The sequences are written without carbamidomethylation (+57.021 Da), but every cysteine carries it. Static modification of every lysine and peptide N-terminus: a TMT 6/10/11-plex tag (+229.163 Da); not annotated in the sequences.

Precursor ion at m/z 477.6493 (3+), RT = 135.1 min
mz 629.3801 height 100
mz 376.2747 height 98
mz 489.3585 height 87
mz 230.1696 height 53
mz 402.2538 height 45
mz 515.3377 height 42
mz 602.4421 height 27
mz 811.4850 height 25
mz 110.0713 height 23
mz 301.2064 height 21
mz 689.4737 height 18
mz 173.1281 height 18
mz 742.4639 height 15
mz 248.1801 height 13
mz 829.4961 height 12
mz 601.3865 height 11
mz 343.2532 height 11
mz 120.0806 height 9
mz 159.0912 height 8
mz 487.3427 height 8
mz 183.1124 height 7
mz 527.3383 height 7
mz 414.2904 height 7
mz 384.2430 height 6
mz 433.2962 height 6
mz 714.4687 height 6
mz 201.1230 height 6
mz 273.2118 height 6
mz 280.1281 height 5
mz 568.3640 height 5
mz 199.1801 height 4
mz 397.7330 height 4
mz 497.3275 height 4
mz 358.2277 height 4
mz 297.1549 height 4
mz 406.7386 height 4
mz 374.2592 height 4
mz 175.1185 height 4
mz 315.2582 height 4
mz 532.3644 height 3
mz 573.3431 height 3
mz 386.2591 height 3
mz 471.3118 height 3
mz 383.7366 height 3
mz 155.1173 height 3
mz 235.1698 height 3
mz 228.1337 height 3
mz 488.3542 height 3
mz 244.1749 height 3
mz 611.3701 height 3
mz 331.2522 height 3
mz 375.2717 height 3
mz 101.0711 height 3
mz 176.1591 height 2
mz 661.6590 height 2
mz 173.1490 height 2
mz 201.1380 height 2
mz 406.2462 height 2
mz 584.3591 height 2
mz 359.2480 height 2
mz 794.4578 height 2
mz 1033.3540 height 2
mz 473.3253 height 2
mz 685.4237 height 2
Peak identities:
  376.2747 y1 +K
  489.3585 y2 +L
  602.4421 y3 +L
  689.4737 y4 +S
  301.2064 b1 +A
  402.2538 b2 +T
  515.3377 b3 +L
  629.3801 b4 +N
  742.4639 b5 +L
  829.4961 b6 +S
  359.2480 y1-NH3
  384.2430 b2-H2O
  497.3275 b3-H2O
  611.3701 b4-H2O
  811.4850 b6-H2O
  273.2118 a1
  374.2592 a2
  487.3427 a3
  601.3865 a4
  714.4687 a5
  173.1281 LS-CO internal
  183.1124 LS-H2O internal
  201.1230 LS internal
  228.1337 LN internal
  230.1696 whole tag
What it could be:
1) ATLNLSLLK (confidence 0.99)
Modifications: only the fixed ones | Elemental formula: C60[13C]8H121N13[15N]2O17 | Monoisotopic mass: 1429.9274 Da | Mass error: -0.9 ppm | Share of listed intensity explained: 78% | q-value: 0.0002 | Protein match: Thiosulfate sulfurtransferase (Tst, P52196) | Position in protein: 155-163 | Precursor neutral mass: 1429.926 Da | Residues the ladder does not order: none

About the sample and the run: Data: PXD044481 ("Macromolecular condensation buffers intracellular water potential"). The biological source of the sample is Mus musculus. Proteins were proteolysed with trypsin. MS/MS on Q Exactive, fragmentation by HCD.